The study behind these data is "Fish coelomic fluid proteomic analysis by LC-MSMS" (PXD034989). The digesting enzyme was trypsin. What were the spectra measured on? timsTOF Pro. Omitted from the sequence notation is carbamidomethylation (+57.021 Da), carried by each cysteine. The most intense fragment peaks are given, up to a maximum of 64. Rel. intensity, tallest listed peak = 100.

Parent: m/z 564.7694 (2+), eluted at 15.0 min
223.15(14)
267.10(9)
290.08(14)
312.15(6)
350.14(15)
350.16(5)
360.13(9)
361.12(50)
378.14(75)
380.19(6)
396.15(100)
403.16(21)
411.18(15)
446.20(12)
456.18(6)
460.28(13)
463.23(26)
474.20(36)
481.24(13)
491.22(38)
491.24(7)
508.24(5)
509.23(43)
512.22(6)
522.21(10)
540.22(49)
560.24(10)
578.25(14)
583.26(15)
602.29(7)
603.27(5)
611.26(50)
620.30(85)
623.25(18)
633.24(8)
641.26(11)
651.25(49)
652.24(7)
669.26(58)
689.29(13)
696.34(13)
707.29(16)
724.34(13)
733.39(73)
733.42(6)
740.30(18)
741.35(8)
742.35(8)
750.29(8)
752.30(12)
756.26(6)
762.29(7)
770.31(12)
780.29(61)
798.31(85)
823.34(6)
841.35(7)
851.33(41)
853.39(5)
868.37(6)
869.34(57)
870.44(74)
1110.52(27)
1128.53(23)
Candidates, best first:
* EEHICEAIK [confident, 99%]
Mods: only the fixed ones
Molecular formula: C47H77N13O17S
Precursor error: -3.4 ppm
Intensity explained: 73%
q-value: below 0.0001
Stretches of unproven order: I8-K9
Fragment assignments: 290.08 internal CE; 361.12 internal CEA; 378.14 b3-18; 396.15 b3; 403.16 internal ICE; 411.18 internal HIC; 460.28 y4; 474.20 internal ICEA; 481.24 a4; 491.22 b4-18; 491.24 y8-18(2+); 509.23 b4; 540.22 internal EHIC; 602.29 y5-18; 603.27 y5-17; 620.30 y5; 641.26 a5; 651.25 b5-18; 669.26 b5; 733.39 y6; 770.31 a6; 780.29 b6-18; 798.31 b6; 841.35 a7; 851.33 b7-18; 869.34 b7; 870.44 y7; 1128.53 prec